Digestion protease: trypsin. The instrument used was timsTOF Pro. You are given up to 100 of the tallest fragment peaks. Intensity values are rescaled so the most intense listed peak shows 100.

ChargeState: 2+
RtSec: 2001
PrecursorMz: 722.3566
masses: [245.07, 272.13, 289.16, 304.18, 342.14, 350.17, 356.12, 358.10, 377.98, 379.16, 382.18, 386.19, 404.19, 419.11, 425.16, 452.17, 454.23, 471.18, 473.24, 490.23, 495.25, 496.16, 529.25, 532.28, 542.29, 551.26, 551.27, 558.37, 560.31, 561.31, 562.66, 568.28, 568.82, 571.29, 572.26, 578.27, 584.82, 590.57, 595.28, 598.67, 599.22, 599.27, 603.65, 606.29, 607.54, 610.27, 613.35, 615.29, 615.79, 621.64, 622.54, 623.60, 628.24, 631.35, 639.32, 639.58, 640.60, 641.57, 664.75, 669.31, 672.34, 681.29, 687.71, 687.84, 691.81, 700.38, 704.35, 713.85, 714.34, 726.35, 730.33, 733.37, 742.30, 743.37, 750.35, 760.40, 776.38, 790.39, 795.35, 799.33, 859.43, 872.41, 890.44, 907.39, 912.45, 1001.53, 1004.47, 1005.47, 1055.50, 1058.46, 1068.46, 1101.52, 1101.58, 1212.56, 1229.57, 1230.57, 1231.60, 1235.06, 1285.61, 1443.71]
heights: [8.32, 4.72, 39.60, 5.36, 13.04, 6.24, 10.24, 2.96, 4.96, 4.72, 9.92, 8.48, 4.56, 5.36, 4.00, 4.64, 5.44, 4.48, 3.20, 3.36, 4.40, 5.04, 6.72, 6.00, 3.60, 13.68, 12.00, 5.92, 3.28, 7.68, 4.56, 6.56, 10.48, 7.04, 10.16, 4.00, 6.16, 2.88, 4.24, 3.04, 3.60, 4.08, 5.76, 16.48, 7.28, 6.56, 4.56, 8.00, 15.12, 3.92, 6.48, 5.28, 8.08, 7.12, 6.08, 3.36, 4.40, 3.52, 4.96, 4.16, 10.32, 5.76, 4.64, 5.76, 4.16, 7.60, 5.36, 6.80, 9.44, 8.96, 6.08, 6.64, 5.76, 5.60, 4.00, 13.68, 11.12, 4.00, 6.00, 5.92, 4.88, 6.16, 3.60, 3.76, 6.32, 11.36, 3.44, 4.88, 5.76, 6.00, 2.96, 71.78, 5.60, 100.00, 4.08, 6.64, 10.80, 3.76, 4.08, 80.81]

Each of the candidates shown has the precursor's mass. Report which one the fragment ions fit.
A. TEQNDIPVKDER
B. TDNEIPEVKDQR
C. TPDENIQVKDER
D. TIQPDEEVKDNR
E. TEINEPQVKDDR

Chosen: D (TIQPDEEVKDNR).

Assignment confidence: near certain
Assigned peaks:
y2 289.16
y3 404.19
y4 532.28
y5 631.35
y6 760.40
y8 1004.47
y9 1101.52
y9++ 551.26
y10 1229.57
y10++ 615.29
y2-NH3 272.13
y3-H2O 386.19
y5-H2O 613.35
y6-NH3 743.37
y7-NH3 872.41
y10-NH3 1212.56
y10-H2O++ 606.29
b7-H2O 795.35
parent-NH3++ 713.85
parent 1443.71
int. IQPD 454.23